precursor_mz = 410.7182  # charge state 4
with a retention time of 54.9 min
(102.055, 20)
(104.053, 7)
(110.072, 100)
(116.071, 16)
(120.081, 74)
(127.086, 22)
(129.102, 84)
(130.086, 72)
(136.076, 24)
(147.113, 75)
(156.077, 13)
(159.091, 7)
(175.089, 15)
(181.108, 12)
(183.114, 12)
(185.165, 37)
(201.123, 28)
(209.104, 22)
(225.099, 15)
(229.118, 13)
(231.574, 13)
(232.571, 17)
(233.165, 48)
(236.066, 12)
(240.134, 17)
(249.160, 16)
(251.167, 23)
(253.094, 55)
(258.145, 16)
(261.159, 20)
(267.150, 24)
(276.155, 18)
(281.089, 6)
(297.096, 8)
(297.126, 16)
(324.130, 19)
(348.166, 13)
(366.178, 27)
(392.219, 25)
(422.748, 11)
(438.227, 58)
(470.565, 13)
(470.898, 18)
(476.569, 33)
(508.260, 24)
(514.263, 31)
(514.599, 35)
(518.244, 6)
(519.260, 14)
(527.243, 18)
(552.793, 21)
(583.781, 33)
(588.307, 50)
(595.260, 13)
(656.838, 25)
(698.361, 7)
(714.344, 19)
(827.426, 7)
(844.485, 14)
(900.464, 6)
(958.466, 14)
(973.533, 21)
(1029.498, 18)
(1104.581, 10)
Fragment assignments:
| m/z | ion |
|---|---|
| 147.113 | y1 |
| 276.155 | y2 |
| 844.485 | y7 |
| 422.748 | y7^2 |
| 973.533 | y8 |
| 1104.581 | y9 |
| 552.793 | y9^2 |
| 588.307 | y10^2 |
| 656.838 | y11^2 |
| 438.227 | y11^3 |
| 714.344 | y12^2 |
| 476.569 | y12^3 |
| 514.263 | y13^3 |
| 129.102 | y1-H2O |
| 130.086 | y1-NH3 |
| 258.145 | y2-H2O |
| 185.165 | a2 |
| 324.130 | internal DHA |
| 366.178 | internal LDH |
| 102.055 | imm E |
| 104.053 | imm M |
| 110.072 | imm H |
| 514.599 | y13^3 M+1 |
ID: VLDHAMEAERLVEK [confident]
Elemental formula: C70H118N20O23S | Calculated mass: 1638.8399 Da | Precursor error: +2.3 ppm | Intensity explained: 51% | Backbone bonds with an ion: 9 of 13 | Residues the ladder does not order: A8-V12

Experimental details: Sample species: Homo sapiens. The sample: method: Q Exactive, LC-MS/MS. Proteolytic enzyme: trypsin. The technique used to fragment the peptides was HCD.